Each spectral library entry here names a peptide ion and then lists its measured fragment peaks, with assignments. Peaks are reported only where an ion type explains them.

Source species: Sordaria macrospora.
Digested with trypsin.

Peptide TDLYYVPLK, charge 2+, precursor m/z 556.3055
357.250:100(y3) 86.097:52(imm L/I) 217.082:44(b2)
782.444:28(y6) 619.381:24(y5) 189.087:20(a2)
136.076:17(imm Y) 147.113:16(y1) 456.318:13(y4)
895.530:13(y7) 330.166:13(b3) 249.159:13(int. LY-CO)
211.144:10(int. PL) 277.154:8(int. LY) 183.149:8(int. PL-CO)
440.218:7(int. LYY) 129.102:6(y1-H2O) 327.134:5(int. YY)
339.239:5(y3-H2O) 260.196:4(y2) 130.086:4(y1-NH3)
299.138:4(int. YY-CO) 1010.554:3(y8) 392.181:3(int. DLY)
84.081:3(imm K-NH3) 312.155:3(b3-H2O) 302.172:2(a3)
426.201:2(int. YYV)
Confidence: 99%

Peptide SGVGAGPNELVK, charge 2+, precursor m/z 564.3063
884.484:100(y9) 756.424:65(y7) 827.460:23(y8)
699.401:23(y6) 147.112:15(y1) 244.129:14(b3)
129.102:13(y1-H2O) 145.061:9(b2) 157.097:8(int. GV)
344.192:8(a5) 354.175:7(b5-H2O) 246.181:7(y2)
301.150:7(b4) 283.139:7(b4-H2O) 130.086:6(y1-NH3)
372.187:6(b5) 341.144:6(int. PNE) 454.228:6(int. PNEL)
359.264:5(y3) 411.196:5(b6-H2O) 228.135:4(int. VGA)
398.166:4(int. GPNE) 378.715:4(y7(2+)) 216.134:3(a3)
84.081:3(imm K-NH3) 226.118:3(b3-H2O)
Confidence: 99%

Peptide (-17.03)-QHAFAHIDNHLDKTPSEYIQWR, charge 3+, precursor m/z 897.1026
1078.530:100(y8) 1611.754:26(b14) 467.203:19(b4)
1154.502:19(b10) 320.134:19(b3) 1382.611:16(b12)
1179.582:15(y9) 249.098:14(b2) 538.239:14(b5)
1126.513:13(a10) 675.296:12(b6) 439.207:11(y6-NH3(2+))
1422.702:11(y11) 1510.706:10(b13) 1017.456:9(b9)
765.402:8(y5) 894.448:8(y6) 903.410:8(b8)
1307.674:7(y10) 1593.738:5(b14-H2O) 1076.516:5(y17(2+))
647.305:5(a6) 221.102:4(a2) 1068.025:3(y17-NH3(2+))
Confidence: 99%

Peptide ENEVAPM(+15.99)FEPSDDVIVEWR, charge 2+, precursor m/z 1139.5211
1215.598:100(y10) 1736.796:39(y14 isotope) 1672.801:38(y14-CH4SO isotope)
521.205:32(int. PM(+15.99)FE) 1735.793:26(y14) 1671.797:25(y14-CH4SO)
373.135:24(b3) 361.197:20(y2) 355.124:19(b3-H2O)
1491.707:19(y12) 490.239:15(y3) 1345.645:14(y11 isotope)
1344.652:11(y11) 589.308:11(y4) 244.092:10(b2)
916.491:9(y7) 801.459:9(y6) 392.163:9(int. PM(+15.99)F)
454.191:8(b4-H2O) 702.396:8(y5) 543.244:7(b5)
226.082:6(b2-H2O) 472.205:5(b4) 343.161:5(int. NEV)
868.400:5(y14(2+)) 1118.549:4(y9)
Confidence: 99%

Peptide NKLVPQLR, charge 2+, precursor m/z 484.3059
513.314:100(y4) 725.468:95(y6) 612.383:84(y5)
226.118:32(b2-NH3) 243.145:27(b2) 356.229:26(b3)
84.081:17(imm K-NH3) 339.202:15(b3-NH3) 455.297:14(b4)
338.219:14(b3-H2O) 496.287:10(y4-NH3) 175.119:9(y1)
225.135:6(b2-H2O) 475.794:5(precursor-NH3(2+)) 438.272:3(b4-NH3)
Confidence: 99%